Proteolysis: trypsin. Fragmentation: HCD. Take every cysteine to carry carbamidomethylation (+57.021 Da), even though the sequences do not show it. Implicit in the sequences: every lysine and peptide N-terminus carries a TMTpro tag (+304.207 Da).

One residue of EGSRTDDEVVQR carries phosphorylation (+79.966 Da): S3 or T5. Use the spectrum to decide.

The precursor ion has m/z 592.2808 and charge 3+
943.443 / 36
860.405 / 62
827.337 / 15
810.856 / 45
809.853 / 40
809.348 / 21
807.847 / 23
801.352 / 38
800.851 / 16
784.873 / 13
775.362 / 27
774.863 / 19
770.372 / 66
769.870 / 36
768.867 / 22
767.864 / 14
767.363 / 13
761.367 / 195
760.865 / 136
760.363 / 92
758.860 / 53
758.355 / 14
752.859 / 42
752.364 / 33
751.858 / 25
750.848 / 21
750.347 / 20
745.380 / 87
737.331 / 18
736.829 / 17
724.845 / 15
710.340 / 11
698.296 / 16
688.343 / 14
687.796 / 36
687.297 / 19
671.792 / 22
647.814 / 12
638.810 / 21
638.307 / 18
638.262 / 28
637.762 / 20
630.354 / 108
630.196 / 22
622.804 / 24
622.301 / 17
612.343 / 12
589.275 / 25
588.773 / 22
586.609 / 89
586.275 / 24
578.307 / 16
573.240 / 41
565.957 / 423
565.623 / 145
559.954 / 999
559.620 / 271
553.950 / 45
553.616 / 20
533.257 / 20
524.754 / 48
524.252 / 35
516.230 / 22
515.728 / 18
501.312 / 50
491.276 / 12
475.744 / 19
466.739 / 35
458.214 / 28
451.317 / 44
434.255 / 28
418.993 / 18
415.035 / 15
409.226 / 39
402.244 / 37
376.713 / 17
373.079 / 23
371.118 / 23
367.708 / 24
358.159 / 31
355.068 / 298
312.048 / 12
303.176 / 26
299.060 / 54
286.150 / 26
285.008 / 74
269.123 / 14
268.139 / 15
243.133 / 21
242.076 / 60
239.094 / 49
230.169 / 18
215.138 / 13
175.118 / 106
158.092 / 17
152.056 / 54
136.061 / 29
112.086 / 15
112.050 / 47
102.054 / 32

The position is T5, as in EGSRT(ph)DDEVVQR. The assignment to T5 agrees with b4++ at 367.708 and b3 at 578.307, while the assignment to S3 does not.

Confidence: almost certain
Annotation:
102.05,imm(E)
112.09,imm(R-NH3)
158.09,y1-NH3
175.12,y1
286.15,y2-NH3
303.18,y2
367.71,b4++
402.24,y3
409.23,b5-H3PO4++
434.26,b1
458.21,b5++
466.74,b6-H3PO4++
491.28,b2
501.31,y4
515.73,b6++
516.23,b6++ isotope
524.25,b7-H3PO4++
559.62,prec-H3PO4+++
573.24,b7++
578.31,b3
586.28,prec-H2O+++
588.77,b8-H3PO4++
589.28,b8-H3PO4++ isotope
612.34,y5-H2O
622.30,y11-H3PO4++
622.80,y11-H3PO4++ isotope
630.35,y5
637.76,b8++
638.26,b8++ isotope
638.31,b9-H3PO4++
638.81,b9-H3PO4++ isotope
687.30,b9++
736.83,b10++
737.33,b10++ isotope
745.38,y6
800.85,b11++
860.41,y7
943.44,y8-H3PO4